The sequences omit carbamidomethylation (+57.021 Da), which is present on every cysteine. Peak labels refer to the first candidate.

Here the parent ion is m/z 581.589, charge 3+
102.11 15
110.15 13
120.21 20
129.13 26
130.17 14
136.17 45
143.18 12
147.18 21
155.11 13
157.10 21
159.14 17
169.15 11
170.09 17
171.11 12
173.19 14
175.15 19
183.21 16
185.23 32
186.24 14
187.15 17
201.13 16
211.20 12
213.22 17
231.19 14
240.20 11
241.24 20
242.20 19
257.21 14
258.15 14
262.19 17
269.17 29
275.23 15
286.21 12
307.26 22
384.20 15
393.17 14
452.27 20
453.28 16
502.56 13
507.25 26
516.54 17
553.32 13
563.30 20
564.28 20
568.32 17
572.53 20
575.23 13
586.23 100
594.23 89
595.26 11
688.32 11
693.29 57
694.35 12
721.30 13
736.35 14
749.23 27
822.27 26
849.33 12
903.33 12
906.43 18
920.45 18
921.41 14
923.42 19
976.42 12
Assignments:
175.15	y1 +R
262.19	y2 +S
393.17	y3 +M
507.25	y4 +N
594.23	y5 +S
693.29	y6 +V
923.42	y8 +TE
269.17	b2 +[Delta:H(2)C(2)]-IE
384.20	b3 +D
586.23	b5 +SD
749.23	b6 +Y
575.23	b10++
157.10	y1-H2O
906.43	y8-NH3
903.33	b8-H2O
241.24	a2
721.30	a6
136.17	immonium Y
595.26	y5 iso1
694.35	y6 iso1
Match: [Delta:H(2)C(2)]-IEDSDYATEVSNMSR, probability 90%
Theoretical neutral mass: 1741.7465 Da | Observed mass: 1741.745 Da | Order not shown by the fragments: I1-E2, S4-D5, T8-E9

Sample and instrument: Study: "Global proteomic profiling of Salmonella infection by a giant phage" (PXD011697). Sampled organism(s): Salmonella phage SPN3US. Experimental condition: material: cells; medium: M9CA medium with glucose. Digestion protease: trypsin. The instrument was Orbitrap Fusion Lumos. Low-resolution MS/MS; allow 0.5 m/z on fragment masses.